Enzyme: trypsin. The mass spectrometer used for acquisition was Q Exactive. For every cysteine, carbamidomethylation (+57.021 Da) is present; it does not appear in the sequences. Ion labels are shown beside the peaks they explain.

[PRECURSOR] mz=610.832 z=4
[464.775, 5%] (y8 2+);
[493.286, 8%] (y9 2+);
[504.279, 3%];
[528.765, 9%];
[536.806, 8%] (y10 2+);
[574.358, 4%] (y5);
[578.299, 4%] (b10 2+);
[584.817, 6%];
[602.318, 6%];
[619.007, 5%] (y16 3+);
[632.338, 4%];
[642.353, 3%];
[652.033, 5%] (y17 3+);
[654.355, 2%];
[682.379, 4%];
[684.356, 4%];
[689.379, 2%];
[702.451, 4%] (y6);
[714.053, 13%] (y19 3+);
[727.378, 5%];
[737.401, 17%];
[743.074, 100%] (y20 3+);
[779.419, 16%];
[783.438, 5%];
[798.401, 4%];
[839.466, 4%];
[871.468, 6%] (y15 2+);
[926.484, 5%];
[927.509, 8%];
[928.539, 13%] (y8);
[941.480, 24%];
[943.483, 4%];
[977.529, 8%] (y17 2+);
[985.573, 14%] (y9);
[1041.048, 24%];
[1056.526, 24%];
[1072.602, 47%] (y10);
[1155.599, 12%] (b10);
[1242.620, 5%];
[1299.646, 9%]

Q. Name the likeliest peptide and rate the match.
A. NVSGEVIRWNNVSGPEKIDAKK [secure]

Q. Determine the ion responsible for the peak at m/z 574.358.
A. m/z 574.358 is assigned as y5, that is, the last 5 residues (IDAKK), charge 1+.

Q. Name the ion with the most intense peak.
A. At m/z 743.074: y20 3+, corresponding to the last 20 residues (SGEVIRWNNVSGPEKIDAKK), charge 3+.

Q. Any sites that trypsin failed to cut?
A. 3 missed, following R8, K17 and K21.